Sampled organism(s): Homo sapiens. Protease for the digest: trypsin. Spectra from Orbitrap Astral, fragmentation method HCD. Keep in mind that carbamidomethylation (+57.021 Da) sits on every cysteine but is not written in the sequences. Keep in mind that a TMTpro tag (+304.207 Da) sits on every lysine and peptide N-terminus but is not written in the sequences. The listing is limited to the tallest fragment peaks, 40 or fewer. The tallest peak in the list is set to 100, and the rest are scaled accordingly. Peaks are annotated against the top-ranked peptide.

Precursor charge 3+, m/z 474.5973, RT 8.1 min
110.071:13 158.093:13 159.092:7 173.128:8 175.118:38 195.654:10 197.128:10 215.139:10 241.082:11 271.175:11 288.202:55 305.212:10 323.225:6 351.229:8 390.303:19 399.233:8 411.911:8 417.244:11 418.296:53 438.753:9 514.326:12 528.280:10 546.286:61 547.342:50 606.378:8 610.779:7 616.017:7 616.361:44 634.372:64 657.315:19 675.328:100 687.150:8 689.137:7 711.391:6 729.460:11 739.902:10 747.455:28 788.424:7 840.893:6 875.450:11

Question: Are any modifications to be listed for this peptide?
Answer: No modification to report.

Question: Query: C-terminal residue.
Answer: Arginine (R)

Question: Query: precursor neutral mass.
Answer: (m/z − 1.00728) × 3 = 1420.770 Da.

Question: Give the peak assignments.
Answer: 158.093 y1-NH3+, 175.118 y1+, 271.175 y2-NH3+, 288.202 y2+, 305.212 intact tag, 390.303 a1+, 399.233 y3-H2O+, 417.244 y3+, 418.296 b1+, 528.280 y4-H2O+, 546.286 y4+, 547.342 b2+, 606.378 a3+, 616.361 b3-H2O+, 634.372 b3+, 657.315 y5-H2O+, 675.328 y5+, 711.391 prec++, 747.455 b4+, 875.450 y7+

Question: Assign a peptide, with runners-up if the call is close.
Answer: IESLEEEIR 99%

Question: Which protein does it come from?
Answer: Glial fibrillary acidic protein (GFAP, P14136), residues 190 to 198.

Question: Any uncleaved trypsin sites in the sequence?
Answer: Missed cleavages: none.

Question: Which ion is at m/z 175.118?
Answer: The signal at m/z 175.118 corresponds to y1+, namely the last residue (R), charge 1+.

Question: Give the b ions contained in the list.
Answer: b1, b2, b3 and b4.